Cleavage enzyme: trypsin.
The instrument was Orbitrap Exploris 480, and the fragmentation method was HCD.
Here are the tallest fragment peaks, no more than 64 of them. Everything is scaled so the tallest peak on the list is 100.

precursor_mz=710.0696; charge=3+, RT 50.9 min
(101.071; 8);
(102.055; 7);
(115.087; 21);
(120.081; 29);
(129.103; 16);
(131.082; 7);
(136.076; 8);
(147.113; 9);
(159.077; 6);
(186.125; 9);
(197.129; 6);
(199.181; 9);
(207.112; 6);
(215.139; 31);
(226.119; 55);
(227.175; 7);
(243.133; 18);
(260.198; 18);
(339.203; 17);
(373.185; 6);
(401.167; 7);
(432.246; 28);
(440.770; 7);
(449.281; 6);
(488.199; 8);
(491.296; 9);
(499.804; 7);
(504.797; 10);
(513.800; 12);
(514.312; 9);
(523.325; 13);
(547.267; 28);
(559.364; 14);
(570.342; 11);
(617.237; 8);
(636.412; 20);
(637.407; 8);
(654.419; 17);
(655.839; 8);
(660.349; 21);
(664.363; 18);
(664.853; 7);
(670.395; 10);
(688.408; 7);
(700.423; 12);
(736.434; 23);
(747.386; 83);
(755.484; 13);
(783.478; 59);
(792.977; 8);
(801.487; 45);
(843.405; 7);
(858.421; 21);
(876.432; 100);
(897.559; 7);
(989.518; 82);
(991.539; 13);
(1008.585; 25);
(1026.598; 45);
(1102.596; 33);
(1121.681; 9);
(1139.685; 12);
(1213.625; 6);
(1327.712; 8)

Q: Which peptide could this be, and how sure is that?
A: ELGKLLFPQILESIDGDIK - 99%

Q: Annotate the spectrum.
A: 876.432 y8; 747.386 y7; 989.518 y9; 783.478 b7-H2O; 226.119 internal PQ; 1026.598 b9; 801.487 b7; 1102.596 y10; 215.139 a2; 120.081 F immonium; 432.246 y4; 547.267 y5; 1008.585 b9-H2O; 858.421 y8-H2O; 660.349 y6; 636.412 b6-H2O; 664.363 y12 2+; 243.133 b2; 260.198 y2; 339.203 internal PQI; 654.419 b6; 129.103 y1-H2O; 523.325 b5-H2O; 991.539 b18 2+; 513.800 b9 2+; 1139.685 b10; 570.342 b10 2+; 504.797 b9-H2O 2+; 147.113 y1; 186.125 internal GK; 199.181 internal LL-CO; 1121.681 b10-H2O; 655.839 y12-NH3 2+; 101.071 Q immonium; 1327.712 y12; 102.055 a1; 440.770 b8-H2O 2+; 227.175 internal LL; 401.167 internal IDGD; 373.185 internal FPQ; 1213.625 y11-NH3

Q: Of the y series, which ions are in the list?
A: y1, y2, y4, y5, y6, y7, y8, y9, y10 and y12.